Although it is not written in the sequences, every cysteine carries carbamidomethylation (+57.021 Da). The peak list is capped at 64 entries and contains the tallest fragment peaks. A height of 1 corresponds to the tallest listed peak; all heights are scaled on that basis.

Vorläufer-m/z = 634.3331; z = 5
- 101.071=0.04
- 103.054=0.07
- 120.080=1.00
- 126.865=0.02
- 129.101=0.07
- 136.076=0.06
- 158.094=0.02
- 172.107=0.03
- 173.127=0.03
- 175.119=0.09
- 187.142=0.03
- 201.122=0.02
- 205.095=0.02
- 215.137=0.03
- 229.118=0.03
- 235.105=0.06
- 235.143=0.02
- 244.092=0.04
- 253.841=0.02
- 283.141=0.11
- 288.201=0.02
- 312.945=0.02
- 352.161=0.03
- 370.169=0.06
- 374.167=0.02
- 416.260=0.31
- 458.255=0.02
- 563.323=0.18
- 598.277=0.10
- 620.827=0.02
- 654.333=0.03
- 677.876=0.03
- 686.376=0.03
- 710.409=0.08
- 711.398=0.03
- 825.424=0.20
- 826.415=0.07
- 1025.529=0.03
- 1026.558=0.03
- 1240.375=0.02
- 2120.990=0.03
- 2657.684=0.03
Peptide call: TDKIKDEDIVTLVDQFPGQSIDFFGALR (90%)
Elemental formula: C143H223N35O46
Calculated monoisotopic mass: 3166.6186 Da
Explained intensity: 80%
Measured neutral mass: 3166.629 Da
Labelled peaks:
Imm-Q: 101.071
Imm-F: 120.080
y_1-NH3: 158.094
VT-CO internal: 173.127
y_1: 175.119
TL-CO internal: 187.142
VT internal: 201.122
FG internal: 205.095
TL internal: 215.137
DI internal: 229.118
DQ internal: 244.092
PGQ internal: 283.141
y_2: 288.201
FFG internal: 352.161
PGQS internal: 370.169
y_4: 416.260
b_4: 458.255
y_5: 563.323
PGQSID internal: 598.277
b_11-H2O 2+: 620.827
y_12 2+: 654.333
b_12 2+: 686.376
y_6: 710.409
y_7: 825.424
y_9: 1025.529

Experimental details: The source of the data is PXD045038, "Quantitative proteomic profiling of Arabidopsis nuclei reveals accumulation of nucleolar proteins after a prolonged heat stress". Organism(s): Arabidopsis thaliana. The study asks how heat stress changes the nuclear proteome of Arabidopsis seedlings. Nuclei were isolated from 15-day-old Col-0 seedlings at 22 °C, after 37 °C for 4 h or 24 h, and after 24 h recovery at 22 °C, with three biological replicates each, and analysed by label-free quantification. Sample conditions: strain: Col-0; material: seedling nuclei; time: 15-day-old seedlings; medium: MS medium with 1% sucrose; extract: nuclear protein extract. The digestion used trypsin. The peptides were measured on Q Exactive Plus.